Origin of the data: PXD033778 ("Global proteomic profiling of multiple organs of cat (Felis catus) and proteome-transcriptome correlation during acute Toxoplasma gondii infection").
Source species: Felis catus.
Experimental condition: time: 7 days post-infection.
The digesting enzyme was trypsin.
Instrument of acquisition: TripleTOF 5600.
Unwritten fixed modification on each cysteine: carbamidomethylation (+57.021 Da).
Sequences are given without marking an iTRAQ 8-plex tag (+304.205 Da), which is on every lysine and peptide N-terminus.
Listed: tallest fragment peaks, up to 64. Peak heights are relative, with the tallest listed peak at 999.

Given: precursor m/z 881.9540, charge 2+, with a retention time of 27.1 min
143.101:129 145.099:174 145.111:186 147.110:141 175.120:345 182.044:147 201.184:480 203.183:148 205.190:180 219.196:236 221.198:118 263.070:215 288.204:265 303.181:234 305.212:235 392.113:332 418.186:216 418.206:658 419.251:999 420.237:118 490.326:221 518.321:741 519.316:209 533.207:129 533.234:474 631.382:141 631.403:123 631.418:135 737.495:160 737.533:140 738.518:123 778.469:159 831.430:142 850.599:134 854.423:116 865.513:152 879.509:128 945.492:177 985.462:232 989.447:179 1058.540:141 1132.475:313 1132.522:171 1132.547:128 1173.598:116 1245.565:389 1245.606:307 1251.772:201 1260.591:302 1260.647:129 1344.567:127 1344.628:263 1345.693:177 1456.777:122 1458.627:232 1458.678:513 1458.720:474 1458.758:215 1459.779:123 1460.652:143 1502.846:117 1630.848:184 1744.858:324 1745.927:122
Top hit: NVLFSHLDDNER, probability 0.99
Monoisotopic mass: 1761.8953 Da | Share of listed intensity explained: 34% | Backbone bonds with an ion: 8 of 11 | From protein: cAMP-dependent protein kinase type I-alpha regulatory subunit (PRKAR1A, A0ABI7X0D1) | Position in protein: 323-334 | Species: Felis catus | Residues whose order the peaks leave open: H6-D8, N10-E11
Fragment assignments:
419.251 b_1
518.321 b_2
418.206 y_3
533.234 y_4
175.120 y_1
1245.606 y_10
1344.628 y_11
305.212 whole tag
490.326 a_2
1345.693 b_9
1132.522 y_9
778.469 b_4
865.513 b_5
631.403 b_3